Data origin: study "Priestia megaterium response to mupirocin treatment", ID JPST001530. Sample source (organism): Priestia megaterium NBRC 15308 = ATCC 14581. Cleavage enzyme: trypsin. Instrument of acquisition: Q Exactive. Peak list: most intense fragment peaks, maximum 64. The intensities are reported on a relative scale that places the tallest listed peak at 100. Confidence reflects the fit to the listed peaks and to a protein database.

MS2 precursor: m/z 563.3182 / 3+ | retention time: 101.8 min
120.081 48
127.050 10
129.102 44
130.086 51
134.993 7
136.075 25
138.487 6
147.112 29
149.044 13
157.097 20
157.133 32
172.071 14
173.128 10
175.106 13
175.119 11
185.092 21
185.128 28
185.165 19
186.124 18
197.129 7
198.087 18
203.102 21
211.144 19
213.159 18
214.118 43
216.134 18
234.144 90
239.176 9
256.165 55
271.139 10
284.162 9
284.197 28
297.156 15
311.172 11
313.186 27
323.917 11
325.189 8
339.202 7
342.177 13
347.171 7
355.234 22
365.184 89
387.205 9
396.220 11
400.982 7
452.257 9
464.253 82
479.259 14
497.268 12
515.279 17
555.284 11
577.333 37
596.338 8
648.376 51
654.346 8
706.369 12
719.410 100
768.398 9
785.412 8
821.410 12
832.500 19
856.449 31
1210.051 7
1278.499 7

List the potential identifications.
TTVNVVGNALAAIVMSK
Confidence: firm

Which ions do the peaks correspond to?
y7	719.41
y2	234.14
y3	365.18
y4	464.25
internal-VVG	256.17
y6	648.38
y1-NH3	130.09
y1-H2O	129.10
internal-VN	214.12
y5	577.33
internal-AL-CO	157.13
b9	856.45
y1	147.11
internal-AL	185.13
internal-AIV	284.20
internal-VNV	313.19
internal-AAIV	355.23
b2	203.10
b2-H2O	185.09
internal-VG	157.10
internal-IV-CO	185.17
y8	832.50
internal-VN-CO	186.12
internal-IV	213.16
y2-H2O	216.13
b5	515.28
internal-GN	172.07
a2	175.11
internal-VGNA	342.18
b5-H2O	497.27
internal-VGN	271.14
b3-H2O	284.16
b8	785.41
b7-NH3	654.35
b6-H2O	596.34
y3-H2O	347.17

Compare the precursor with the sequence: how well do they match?
Calculation gives m/z 563.3186, hence an error of -0.6 ppm.

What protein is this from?
Dicarboxylate symporter family protein (BG04_5079, A0A0B6ALI2), residues 384 to 400.

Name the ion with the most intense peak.
Assignment for m/z 719.410: y7, i.e. the last 7 residues (AAIVMSK), charge 1+.